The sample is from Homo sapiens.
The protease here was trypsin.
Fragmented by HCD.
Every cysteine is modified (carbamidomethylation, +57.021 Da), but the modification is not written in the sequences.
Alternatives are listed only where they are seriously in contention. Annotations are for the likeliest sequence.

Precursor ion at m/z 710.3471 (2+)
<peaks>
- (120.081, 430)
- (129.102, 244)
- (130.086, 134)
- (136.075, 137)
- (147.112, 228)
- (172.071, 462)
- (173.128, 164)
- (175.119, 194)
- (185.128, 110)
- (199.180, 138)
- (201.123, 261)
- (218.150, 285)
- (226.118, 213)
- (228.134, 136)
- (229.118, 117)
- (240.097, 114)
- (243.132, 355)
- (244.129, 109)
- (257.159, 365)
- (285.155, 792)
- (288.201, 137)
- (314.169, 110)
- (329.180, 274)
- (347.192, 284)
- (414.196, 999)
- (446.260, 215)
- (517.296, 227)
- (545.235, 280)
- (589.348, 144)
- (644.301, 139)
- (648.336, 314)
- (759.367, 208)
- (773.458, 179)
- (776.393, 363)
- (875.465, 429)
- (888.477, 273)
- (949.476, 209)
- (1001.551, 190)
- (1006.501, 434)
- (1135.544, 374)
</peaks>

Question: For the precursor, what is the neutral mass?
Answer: 1418.680 Da = 2 × (m/z − 1.00728).

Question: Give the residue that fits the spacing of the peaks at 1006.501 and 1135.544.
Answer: The gap comes to 129.043. The residue that fits is glutamate (E), residue mass 129.043.

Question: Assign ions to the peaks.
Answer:
- 147.112: y1 +K
- 218.150: y2 +A
- 347.192: y3 +E
- 446.260: y4 +V
- 517.296: y5 +A
- 648.336: y6 +M
- 776.393: y7 +Q
- 875.465: y8 +V
- 1006.501: y9 +M
- 1135.544: y10 +E
- 172.071: b2 +[Carbamyl]-GA
- 285.155: b3 +L
- 414.196: b4 +E
- 545.235: b5 +M
- 644.301: b6 +V
- 129.102: y1-H2O
- 130.086: y1-NH3
- 201.123: y2-NH3
- 329.180: y3-H2O
- 759.367: y7-NH3
- 257.159: a3
- 185.128: internal-AL
- 228.134: internal-VQ
- 229.118: internal-VE
- 243.132: internal-LE
- 314.169: internal-ALE

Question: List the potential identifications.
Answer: [Carbamyl]-GALEMVQMAVEAK
Estimated confidence: 0.99

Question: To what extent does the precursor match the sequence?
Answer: The mass error is -7.1 ppm, as the calculated m/z is 710.3522.

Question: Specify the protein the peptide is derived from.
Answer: Trafficking protein particle complex subunit 3 (TRAPPC3, O43617), residues 137 to 149.